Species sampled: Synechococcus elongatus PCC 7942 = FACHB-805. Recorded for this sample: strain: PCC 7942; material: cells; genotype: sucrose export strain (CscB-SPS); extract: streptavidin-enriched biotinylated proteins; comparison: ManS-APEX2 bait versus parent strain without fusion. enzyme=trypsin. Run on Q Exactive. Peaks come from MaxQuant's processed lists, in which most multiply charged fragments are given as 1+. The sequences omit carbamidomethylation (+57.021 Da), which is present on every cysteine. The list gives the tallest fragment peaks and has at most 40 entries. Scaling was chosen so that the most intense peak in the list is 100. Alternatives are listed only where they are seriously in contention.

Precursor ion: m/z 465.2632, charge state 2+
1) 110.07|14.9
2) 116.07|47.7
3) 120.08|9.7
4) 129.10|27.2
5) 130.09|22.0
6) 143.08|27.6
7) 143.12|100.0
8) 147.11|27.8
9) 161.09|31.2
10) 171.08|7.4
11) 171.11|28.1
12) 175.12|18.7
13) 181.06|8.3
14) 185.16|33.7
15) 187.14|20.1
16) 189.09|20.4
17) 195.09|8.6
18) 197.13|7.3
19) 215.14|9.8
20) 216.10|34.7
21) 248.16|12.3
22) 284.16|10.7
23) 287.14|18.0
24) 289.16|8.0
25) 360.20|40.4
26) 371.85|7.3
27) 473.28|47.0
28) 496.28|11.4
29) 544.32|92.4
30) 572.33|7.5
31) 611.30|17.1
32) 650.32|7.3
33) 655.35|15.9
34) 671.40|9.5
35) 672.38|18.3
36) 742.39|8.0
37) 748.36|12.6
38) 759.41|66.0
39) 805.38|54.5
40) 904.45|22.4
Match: GISQAIANR [secure, 99%]
Calculated mass: 928.5090 Da
Explained intensity: 50%
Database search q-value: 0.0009
Fragment ions: a2 = 143.12, y5 = 544.32, y7 = 759.41, y4 = 473.28, y3 = 360.20, internal SQ = 216.10, b2 = 171.11, y1 = 175.12, y6 = 672.38, internal SQA = 287.14, y6-17 = 655.35, y2 = 289.16, y7-17 = 742.39